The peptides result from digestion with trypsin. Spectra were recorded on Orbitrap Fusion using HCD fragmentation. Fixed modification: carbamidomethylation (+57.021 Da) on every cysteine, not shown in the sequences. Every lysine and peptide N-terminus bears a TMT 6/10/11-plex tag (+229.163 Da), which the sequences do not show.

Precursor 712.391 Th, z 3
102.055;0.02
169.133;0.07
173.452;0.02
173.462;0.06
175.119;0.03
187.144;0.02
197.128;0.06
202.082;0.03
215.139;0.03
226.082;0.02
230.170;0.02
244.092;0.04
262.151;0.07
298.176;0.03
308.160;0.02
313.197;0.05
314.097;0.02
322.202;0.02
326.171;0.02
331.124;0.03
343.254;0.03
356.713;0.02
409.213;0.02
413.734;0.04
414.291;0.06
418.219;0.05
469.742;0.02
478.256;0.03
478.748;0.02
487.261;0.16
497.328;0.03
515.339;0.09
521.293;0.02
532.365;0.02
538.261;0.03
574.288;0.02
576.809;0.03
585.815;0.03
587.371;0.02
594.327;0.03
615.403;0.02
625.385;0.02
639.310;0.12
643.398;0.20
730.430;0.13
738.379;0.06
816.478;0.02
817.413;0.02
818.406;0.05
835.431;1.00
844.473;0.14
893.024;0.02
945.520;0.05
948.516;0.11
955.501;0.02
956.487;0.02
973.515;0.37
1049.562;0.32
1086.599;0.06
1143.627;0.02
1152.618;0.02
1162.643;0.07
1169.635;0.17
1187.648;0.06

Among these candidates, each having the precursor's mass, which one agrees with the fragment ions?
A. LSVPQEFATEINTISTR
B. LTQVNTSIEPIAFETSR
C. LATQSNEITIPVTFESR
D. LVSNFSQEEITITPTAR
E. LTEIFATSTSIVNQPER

Option C, LATQSNEITIPVTFESR. How many b and y ions does each candidate match? 2 for A, 4 for B, 19 for C, 3 for D and 2 for E.

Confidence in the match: 99%
Interpreted peaks: 175.119: y1, 262.151: y2, 538.261: y4, 639.310: y5, 738.379: y6, 835.431: y7, 418.219: y7++, 948.516: y8, 1049.562: y9, 1162.643: y10, 343.254: b1, 414.291: b2, 515.339: b3, 643.398: b4, 730.430: b5, 844.473: b6, 973.515: b7, 1086.599: b8, 1187.648: b9, 817.413: y7-H2O, 818.406: y7-NH3, 409.213: y7-H2O++, 497.328: b3-H2O, 625.385: b4-H2O, 955.501: b7-H2O, 956.487: b7-NH3, 1169.635: b9-H2O, 615.403: a4, 816.478: a6, 945.520: a7, 169.133: PV-CO internal, 187.144: IT-CO internal, 197.128: PV internal, 202.082: SN internal, 215.139: IT internal, 226.082: NE-H2O internal, 244.092: NE internal, 298.176: PVT internal, 331.124: SNE internal, 574.288: PVTFE internal, 102.055: E immonium, 230.170: cleaved tag